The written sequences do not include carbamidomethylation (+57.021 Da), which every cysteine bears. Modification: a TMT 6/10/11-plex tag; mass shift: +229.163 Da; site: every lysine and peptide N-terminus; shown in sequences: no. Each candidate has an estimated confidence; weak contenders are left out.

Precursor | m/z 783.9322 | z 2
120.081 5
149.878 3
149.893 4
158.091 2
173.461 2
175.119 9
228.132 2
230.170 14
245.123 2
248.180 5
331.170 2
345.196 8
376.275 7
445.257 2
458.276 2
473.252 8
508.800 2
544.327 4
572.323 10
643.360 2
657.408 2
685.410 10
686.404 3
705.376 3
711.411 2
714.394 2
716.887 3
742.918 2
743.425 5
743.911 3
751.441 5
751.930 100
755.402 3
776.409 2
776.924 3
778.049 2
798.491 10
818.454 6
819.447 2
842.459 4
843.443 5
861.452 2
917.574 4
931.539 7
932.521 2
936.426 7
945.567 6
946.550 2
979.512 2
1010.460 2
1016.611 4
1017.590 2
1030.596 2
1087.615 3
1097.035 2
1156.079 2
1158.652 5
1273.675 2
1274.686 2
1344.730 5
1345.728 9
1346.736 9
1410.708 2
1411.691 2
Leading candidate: DQVLLFAAM[Oxidation]ASR (prob. 99%)
Molecular formula: C66[13C]4H116N17[15N]O20S; Theoretical neutral mass: 1565.8439 Da; Mass error: +3.8 ppm; Intensity explained: 60%; Cleavages seen: 9 of 11; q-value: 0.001; Measured neutral mass: 1565.850 Da
Labelled peaks: [(175.119, "y1"), (345.196, "b1"), (473.252, "b2"), (572.323, "b3"), (685.410, "b4"), (798.491, "b5"), (945.567, "b6"), (1016.611, "b7"), (1087.615, "b8"), (158.091, "y1-NH3"), (245.123, "y2-NH3"), (818.454, "y8-CH4SO"), (931.539, "y9-CH4SO"), (1030.596, "y10-CH4SO"), (445.257, "a2"), (544.327, "a3"), (657.408, "a4"), (751.930, "p-CH4SO^2"), (120.081, "imm(F)"), (230.170, "whole tag")]

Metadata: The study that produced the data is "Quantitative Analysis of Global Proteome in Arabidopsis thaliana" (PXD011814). This one is from Arabidopsis thaliana. Experimental condition: material: seedling. Digestion: trypsin. Instrument used: Q Exactive. Fragmentation used: HCD.